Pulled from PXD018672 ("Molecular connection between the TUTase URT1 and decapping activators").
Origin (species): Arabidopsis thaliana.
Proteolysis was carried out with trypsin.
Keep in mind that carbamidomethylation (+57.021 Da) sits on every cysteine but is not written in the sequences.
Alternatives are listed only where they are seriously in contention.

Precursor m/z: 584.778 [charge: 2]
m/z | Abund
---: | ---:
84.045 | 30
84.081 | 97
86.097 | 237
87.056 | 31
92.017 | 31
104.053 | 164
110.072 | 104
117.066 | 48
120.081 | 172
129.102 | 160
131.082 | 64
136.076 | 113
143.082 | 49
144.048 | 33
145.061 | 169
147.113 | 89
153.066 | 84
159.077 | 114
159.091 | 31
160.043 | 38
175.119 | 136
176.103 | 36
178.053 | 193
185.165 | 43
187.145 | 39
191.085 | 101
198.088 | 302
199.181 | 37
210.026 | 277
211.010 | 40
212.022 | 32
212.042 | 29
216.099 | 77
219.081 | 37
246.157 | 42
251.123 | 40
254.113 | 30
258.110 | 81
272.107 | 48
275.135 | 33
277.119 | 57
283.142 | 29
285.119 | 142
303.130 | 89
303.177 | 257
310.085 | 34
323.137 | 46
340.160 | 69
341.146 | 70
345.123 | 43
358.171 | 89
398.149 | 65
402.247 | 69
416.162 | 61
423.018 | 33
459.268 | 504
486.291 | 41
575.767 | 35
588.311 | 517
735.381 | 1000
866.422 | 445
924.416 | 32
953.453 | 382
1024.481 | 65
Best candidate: GSASMFEGVGAR
Estimated probability: 90%
Elemental formula: C48H77N15O17S
Intensity explained: 67%
Cleavages seen: 10 of 11
Measured neutral mass: 1167.541 Da
Order not fixed by the main ion series: G1-S2
Peak labels: y1 175.119; y2 246.157; y3 303.177; y4 402.247; y5 459.268; y6 588.311; y7 735.381; y8 866.422; y9 953.453; y10 1024.481; b2 145.061; b3 216.099; b4 303.130; b3-H2O 198.088; b4-H2O 285.119; b5-H2O 416.162; a2 117.066; a4 275.135; p-H2O^2 575.767; internal SA-CO 131.082; internal SA 159.077; internal SM-CO 191.085; internal SM 219.081; internal FE 277.119; imm. E-H2O 84.045; imm. M 104.053; imm. F 120.081